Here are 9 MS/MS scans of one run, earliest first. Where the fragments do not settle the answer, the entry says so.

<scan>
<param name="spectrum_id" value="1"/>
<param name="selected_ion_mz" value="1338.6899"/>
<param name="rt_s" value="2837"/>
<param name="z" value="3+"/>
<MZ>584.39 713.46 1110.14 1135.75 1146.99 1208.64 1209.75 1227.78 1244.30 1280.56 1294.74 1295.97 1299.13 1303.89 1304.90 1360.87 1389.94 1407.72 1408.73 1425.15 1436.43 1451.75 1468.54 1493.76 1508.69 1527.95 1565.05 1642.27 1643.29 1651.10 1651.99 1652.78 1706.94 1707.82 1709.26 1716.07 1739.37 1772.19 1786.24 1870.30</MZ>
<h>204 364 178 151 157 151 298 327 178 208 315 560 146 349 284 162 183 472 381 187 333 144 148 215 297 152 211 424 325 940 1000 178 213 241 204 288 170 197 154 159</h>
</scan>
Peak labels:
m/z 1227.78: y12
m/z 1527.95: y14
m/z 1360.87: y25^2
m/z 1425.15: y26^2
m/z 1493.76: y27^2
m/z 1651.10: y30^2
m/z 1716.07: y31^2
m/z 584.39: b5
m/z 713.46: b6
m/z 1294.74: b11
m/z 1407.72: b12
m/z 1208.64: b21^2
m/z 1244.30: b22^2
m/z 1565.05: b27^2
m/z 1870.30: b34^2
m/z 1706.94: y31-H2O^2
m/z 1135.75: b20-H2O^2
m/z 1146.99: y21^2 or b31-H2O^3
m/z 1209.75: y12-H2O or b33^3
m/z 1408.73: b12 13C
Top candidate: SFVHLEPMSHELPC[Carbamidomethyl]GHTQTVQAHYILN[Deamidated]GGTLLGLKK
Confidence: 80%
Other possibilities: anything else (20%)

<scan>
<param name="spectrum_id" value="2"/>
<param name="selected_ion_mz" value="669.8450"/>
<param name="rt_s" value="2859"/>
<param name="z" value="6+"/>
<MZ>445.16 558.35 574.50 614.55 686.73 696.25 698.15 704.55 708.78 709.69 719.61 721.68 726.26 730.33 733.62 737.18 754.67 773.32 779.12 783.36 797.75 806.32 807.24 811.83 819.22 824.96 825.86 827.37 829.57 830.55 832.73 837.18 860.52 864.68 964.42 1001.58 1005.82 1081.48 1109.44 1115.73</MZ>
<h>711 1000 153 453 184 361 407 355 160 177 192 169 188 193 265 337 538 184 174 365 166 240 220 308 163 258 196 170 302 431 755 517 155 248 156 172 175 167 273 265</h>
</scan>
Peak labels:
m/z 445.16: y4
m/z 558.35: y5
m/z 829.57: y8
m/z 1001.58: y10
m/z 614.55: y12^2
m/z 964.42: y18^2
m/z 719.61: y20^3
m/z 704.55: b12^2
m/z 832.73: b14^2
m/z 806.32: b21^3
Top candidate: SFVHLEPMSHELPC[Carbamidomethyl]GHTQTVQAHYILN[Deamidated]GGTLLGLKK
Confidence: 70%
Other possibilities: anything else (30%)

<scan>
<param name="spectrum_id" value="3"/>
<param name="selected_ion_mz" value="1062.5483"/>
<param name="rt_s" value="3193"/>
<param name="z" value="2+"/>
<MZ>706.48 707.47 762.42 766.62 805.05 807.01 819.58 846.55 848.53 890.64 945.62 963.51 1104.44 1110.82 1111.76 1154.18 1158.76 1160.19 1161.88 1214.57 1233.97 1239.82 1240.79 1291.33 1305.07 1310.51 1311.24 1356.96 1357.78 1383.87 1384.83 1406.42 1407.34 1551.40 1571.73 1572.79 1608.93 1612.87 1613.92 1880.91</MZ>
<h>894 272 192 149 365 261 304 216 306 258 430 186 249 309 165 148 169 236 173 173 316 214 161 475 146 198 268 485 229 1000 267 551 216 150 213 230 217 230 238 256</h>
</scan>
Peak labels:
m/z 846.55: y7
m/z 945.62: y8
m/z 1158.76: y10
m/z 1383.87: y12
m/z 1608.93: y14
m/z 805.05: y14^2
m/z 848.53: y15^2
m/z 963.51: y17^2
m/z 1880.91: b17
m/z 1384.83: y12 13C
Top candidate: VVN[Deamidated]N[Deamidated]SPQPQNVVFDVQIPK
Confidence: 85%
Other possibilities: anything else (15%)

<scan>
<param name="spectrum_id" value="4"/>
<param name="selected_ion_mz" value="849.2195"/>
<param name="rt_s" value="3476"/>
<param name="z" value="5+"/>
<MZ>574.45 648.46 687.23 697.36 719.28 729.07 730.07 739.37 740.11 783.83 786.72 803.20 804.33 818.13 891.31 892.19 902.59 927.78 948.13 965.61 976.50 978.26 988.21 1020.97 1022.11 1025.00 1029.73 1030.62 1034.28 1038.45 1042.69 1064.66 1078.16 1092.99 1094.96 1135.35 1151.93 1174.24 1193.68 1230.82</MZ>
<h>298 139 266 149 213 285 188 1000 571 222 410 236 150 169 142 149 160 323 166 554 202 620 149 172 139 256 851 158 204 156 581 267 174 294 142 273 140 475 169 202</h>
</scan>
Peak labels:
m/z 719.28: y5
m/z 1064.66: y8
m/z 739.37: y11^2
m/z 1174.24: y20^2
m/z 1230.82: y21^2
m/z 902.59: b8
m/z 818.13: b15^2
m/z 948.13: b17^2
m/z 976.50: b18^2
m/z 1029.73: y17^2 or b10-NH3
Top candidate: LKHLIVTPSGC[Carbamidomethyl]GEQNM[Oxidation]IGMTPTVIAVHYLDETEQWEK selected as M+1
Confidence: 70%
Other possibilities: LKHLIVTPSGC[Carbamidomethyl]GEQN[Deamidated]M[Oxidation]IGMTPTVIAVHYLDETEQWEK (15%); anything else (15%)
Deamidation and a 13C precursor both add about 1 Da.

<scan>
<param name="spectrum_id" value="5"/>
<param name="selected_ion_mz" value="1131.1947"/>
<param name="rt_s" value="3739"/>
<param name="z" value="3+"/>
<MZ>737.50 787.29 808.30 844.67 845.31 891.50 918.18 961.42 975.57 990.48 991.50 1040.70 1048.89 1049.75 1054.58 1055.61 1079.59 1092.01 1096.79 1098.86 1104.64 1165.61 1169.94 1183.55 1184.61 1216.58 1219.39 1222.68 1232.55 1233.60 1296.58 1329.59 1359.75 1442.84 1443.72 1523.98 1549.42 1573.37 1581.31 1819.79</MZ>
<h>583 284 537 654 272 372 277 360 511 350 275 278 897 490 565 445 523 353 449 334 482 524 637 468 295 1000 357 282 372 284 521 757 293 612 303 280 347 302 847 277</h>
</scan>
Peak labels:
m/z 808.30: y7
m/z 1054.58: y9
m/z 1183.55: y10
m/z 1296.58: y11
m/z 1819.79: y15
m/z 1329.59: y23^2
m/z 961.42: b8
m/z 1165.61: b10
m/z 1222.68: b11
m/z 1359.75: b12
m/z 737.50: b13^2
m/z 787.29: b14^2
m/z 844.67: b15^2
m/z 918.18: b16^2
m/z 1048.89: b18^2
m/z 1169.94: b20^2
m/z 1219.39: b21^2
m/z 891.50: b23^3
m/z 1055.61: y9 13C
m/z 1184.61: y10 13C
Top candidate: GRFPLYNLGFGHNVDFNFLEVM[Oxidation]SMENN[Deamidated]GR
Confidence: 65%
Other possibilities: GRFPLYNLGFGHNVDFNFLEVM[Oxidation]SMEN[Deamidated]NGR (30%)
The peaks do not settle the modification site.

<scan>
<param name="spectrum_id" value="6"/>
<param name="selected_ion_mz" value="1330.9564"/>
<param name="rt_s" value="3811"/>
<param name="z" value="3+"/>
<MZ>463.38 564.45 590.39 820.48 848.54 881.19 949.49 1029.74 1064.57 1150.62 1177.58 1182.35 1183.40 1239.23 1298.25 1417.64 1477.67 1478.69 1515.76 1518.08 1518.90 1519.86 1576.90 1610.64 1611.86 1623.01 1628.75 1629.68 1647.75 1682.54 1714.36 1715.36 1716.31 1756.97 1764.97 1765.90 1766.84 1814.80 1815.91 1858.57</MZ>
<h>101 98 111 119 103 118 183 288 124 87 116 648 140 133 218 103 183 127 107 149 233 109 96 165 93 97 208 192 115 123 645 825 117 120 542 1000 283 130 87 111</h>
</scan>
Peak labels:
m/z 590.39: y4
m/z 820.48: y6
m/z 949.49: y7
m/z 1064.57: y8
m/z 1177.58: y9
m/z 1477.67: y11
m/z 1576.90: y12
m/z 1647.75: y13
m/z 881.19: y14^2
m/z 1029.74: y17^2
m/z 1182.35: y20^2
m/z 1518.08: y26^2
m/z 1714.36: y30^2
m/z 1764.97: y31^2
m/z 463.38: b4
m/z 564.45: b5
m/z 1515.76: b14
m/z 1628.75: b15
m/z 1858.57: b33^2
m/z 1814.80: b17-H2O or y32^2
m/z 1478.69: y11 13C
m/z 1629.68: b15 13C
Top candidate: HLIVTPSGC[Trioxidation]GEQNMIGM[Oxidation]TPTVIAVHYLDETEQWEK
Confidence: 75%
Other possibilities: HLIVTPSGC[Trioxidation]GEQNM[Oxidation]IGMTPTVIAVHYLDETEQWEK (10%); anything else (15%)
The peaks do not settle the modification site.

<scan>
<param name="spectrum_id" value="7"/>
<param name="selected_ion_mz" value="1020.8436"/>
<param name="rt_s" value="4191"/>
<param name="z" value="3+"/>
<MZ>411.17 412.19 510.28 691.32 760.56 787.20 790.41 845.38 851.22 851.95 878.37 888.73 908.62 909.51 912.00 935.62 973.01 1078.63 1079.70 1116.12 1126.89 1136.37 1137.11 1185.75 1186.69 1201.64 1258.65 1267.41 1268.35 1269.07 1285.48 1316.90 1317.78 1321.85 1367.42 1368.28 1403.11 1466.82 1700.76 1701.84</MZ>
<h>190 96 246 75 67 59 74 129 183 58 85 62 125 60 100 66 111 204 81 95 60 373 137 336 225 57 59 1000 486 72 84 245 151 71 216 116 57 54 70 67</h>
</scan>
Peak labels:
m/z 1285.48: y12
m/z 1700.76: y16
m/z 851.22: y16^2
m/z 908.62: y17^2
m/z 1078.63: y20^2
m/z 1136.37: y21^2
m/z 1185.75: y22^2
m/z 1267.41: y23^2
m/z 845.38: y23^3
m/z 1316.90: y24^2
m/z 878.37: y24^3
m/z 1367.42: y25^2
m/z 912.00: y25^3
m/z 1403.11: y26^2
m/z 935.62: y26^3
m/z 691.32: b6
m/z 888.73: b16^2
m/z 411.17: b4-H2O
m/z 510.28: b5-H2O
m/z 1701.84: y16 13C
Top candidate: [Formyl]-DLATVYVDVLKDSGRDYVSQFEGSALGK
Confidence: 35%
Other possibilities: anything else (65%)

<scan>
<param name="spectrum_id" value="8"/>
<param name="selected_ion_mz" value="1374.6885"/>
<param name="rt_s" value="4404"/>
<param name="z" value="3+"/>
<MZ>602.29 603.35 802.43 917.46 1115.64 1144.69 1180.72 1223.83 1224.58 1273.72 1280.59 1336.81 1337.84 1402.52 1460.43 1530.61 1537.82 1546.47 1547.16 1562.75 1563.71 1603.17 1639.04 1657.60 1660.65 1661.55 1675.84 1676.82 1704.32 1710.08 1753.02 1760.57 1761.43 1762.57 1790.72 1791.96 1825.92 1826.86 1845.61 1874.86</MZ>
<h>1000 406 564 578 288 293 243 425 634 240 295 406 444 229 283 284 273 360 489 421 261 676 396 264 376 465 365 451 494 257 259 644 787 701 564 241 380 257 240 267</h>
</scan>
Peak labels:
m/z 602.29: y6
m/z 802.43: y8
m/z 917.46: y9
m/z 1144.69: y11
m/z 1273.72: y12
m/z 1402.52: y13
m/z 1562.75: y14
m/z 1675.84: y15
m/z 1790.72: y16
m/z 1180.72: y21^2
m/z 1224.58: y22^2
m/z 1460.43: y26^2
m/z 1546.47: y28^2
m/z 1761.43: y32^2
m/z 1825.92: y33^2
m/z 1874.86: b17
m/z 1223.83: b22^2
m/z 1660.65: b29^2
m/z 1760.57: b31^2
m/z 1280.59: y23^2 or b23^2
m/z 1603.17: y29^2 or b28^2
m/z 603.35: y6 13C
m/z 1563.71: y14 13C
m/z 1676.82: y15 13C
Top candidate: NNNEKDMALTAFVLISLQEAKDIC[Carbamidomethyl]EEQVN[Deamidated]SLPGSITK selected as M+1
Confidence: 45%
Other possibilities: NNNEKDMALTAFVLISLQ[Deamidated]EAKDIC[Carbamidomethyl]EEQVN[Deamidated]SLPGSITK (20%); anything else (35%)
Deamidation and a 13C precursor both add about 1 Da.

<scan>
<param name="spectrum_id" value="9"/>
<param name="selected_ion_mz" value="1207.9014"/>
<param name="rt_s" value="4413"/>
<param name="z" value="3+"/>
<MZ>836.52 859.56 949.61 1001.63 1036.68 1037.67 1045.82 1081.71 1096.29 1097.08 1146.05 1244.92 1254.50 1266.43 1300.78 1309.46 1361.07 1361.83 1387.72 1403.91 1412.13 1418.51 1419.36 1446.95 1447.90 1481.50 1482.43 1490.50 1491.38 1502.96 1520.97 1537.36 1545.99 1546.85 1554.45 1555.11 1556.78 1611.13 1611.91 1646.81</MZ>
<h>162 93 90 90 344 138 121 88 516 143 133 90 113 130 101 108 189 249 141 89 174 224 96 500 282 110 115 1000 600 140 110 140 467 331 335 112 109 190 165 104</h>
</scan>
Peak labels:
m/z 836.52: y8
m/z 949.61: y9
m/z 1036.68: y10
m/z 1300.78: y12
m/z 1387.72: y13
m/z 1502.96: y14
m/z 859.56: y16^2
m/z 1096.29: y20^2
m/z 1146.05: y21^2
m/z 1254.50: y23^2
m/z 1361.83: y25^2
m/z 1446.95: y27^2
m/z 1490.50: y28^2
m/z 1554.45: y29^2
m/z 1611.13: y30^2
m/z 1646.81: y31^2
m/z 1545.99: y29-H2O^2
m/z 1037.67: y10 13C
Top candidate: VDNALQSGNSQESVTEQ[Deamidated]DSKDSTYSLSSTLTLSK selected as M+1
Confidence: 60%
Other possibilities: VDNALQSGNSQ[Deamidated]ESVTEQDSKDSTYSLSSTLTLSK selected as M+1 (10%); VDN[Deamidated]ALQSGNSQESVTEQ[Deamidated]DSKDSTYSLSSTLTLSK (5%); anything else (25%)

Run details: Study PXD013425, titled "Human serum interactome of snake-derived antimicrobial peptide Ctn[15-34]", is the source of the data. The sample under study is from Homo sapiens. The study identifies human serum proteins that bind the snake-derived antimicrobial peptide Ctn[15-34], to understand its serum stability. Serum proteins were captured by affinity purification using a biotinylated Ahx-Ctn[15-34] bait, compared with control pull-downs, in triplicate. Affinity-purified serum proteins reduced (DTT), alkylated (iodoacetamide), trypsin-digested in solution, desalted on UltraMicroSpin columns, analysed by LC-MS/MS on an LTQ-Orbitrap Velos Pro. The digest was prepared with trypsin. Precursors were fragmented using CID; instrument: LTQ Orbitrap Velos. Fragment masses are of low resolution, good to about 0.5 m/z.